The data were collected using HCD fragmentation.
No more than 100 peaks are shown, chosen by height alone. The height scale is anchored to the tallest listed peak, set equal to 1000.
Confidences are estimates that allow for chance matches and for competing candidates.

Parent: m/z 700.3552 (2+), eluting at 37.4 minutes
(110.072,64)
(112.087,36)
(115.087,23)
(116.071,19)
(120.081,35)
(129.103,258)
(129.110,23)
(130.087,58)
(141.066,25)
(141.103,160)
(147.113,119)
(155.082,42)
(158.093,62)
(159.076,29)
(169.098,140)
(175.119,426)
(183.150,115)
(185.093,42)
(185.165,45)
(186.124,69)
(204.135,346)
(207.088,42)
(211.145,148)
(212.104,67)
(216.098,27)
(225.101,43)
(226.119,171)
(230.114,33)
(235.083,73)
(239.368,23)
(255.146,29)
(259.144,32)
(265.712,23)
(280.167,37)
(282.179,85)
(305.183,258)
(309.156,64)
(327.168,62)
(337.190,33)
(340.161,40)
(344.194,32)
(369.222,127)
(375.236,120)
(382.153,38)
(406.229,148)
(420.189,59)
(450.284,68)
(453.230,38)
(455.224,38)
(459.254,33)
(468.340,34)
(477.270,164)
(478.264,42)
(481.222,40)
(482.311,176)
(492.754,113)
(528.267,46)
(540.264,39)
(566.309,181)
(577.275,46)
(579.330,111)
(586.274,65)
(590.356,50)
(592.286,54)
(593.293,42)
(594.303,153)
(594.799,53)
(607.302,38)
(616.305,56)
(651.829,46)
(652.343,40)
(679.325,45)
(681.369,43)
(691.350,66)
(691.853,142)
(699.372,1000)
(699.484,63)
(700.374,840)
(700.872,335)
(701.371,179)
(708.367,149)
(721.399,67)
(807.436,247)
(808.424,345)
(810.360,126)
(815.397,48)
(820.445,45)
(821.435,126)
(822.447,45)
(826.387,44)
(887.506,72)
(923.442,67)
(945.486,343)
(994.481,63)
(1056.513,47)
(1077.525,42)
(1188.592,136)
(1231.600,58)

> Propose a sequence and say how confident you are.
PAGTQHSMIATTGK
Confidence: near certain, 99%

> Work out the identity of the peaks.
110.072 H immonium | 129.103 y1-H2O | 130.087 y1-NH3 | 141.066 internal GT-H2O | 141.103 a2 | 147.113 y1 | 159.076 internal GT | 169.098 b2 | 186.124 y2-H2O | 204.135 y2 | 207.088 internal HS-H2O | 212.104 internal TQ-H2O | 225.101 internal HS | 226.119 b3 | 230.114 internal TQ | 305.183 y3 | 309.156 b4-H2O | 327.168 b4 | 340.161 b7²⁺ | 406.229 y4 | 455.224 b5 | 459.254 y5-H2O | 477.270 y5 | 528.267 y10-H2O²⁺ | 590.356 y6 | 592.286 b6 | 593.293 b6 iso1 | 607.302 y12-H2O²⁺ | 616.305 y12²⁺ | 651.829 y13²⁺ | 679.325 b7 | 691.350 parent-H2O²⁺ | 691.853 parent-NH3²⁺ | 721.399 y7 | 808.424 y8 | 810.360 b8 | 923.442 b9 | 945.486 y9 | 994.481 b10 | 1056.513 y10-NH3 | 1077.525 b11-H2O | 1231.600 y12

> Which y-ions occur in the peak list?
y1, y2, y3, y4, y5, y6, y7, y8, y9, y12 and y13.